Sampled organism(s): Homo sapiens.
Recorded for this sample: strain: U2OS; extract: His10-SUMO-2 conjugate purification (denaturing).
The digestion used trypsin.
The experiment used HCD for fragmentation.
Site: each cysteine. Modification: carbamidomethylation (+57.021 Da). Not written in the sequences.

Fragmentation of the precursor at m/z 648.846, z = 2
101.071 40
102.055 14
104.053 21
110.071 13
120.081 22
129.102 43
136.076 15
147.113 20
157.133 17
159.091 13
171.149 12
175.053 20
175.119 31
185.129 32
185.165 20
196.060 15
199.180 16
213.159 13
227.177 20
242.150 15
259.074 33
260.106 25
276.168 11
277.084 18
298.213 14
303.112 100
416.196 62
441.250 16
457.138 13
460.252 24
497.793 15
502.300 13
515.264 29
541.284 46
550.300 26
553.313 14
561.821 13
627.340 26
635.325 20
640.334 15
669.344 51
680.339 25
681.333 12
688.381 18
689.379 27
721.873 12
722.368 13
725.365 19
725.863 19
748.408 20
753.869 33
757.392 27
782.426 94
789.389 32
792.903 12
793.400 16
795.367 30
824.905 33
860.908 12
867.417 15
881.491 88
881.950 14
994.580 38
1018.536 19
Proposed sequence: (+43.01)-MQIVLQGHATR
Probability: 99%
Theoretical neutral mass: 1295.6768 Da | Explained intensity: 47% | Protein: Zinc finger protein 143 (ZNF143, P52747) | Taxon: Homo sapiens | Residues whose order the peaks leave open: G7-A9
Fragment assignments: 101.071: Q immonium; 104.053: M immonium; 110.071: H immonium; 175.053: b1; 175.119: y1; 185.165: int IV-CO; 213.159: int IV; 242.150: int QI; 276.168: y2; 303.112: b2; 416.196: b3; 441.250: y8++; 497.793: y9++; 515.264: b4; 541.284: y5; 553.313: y10-NH3++; 561.821: y10++; 640.334: p-NH3++; 669.344: y6; 782.426: y7; 881.491: y8; 994.580: y9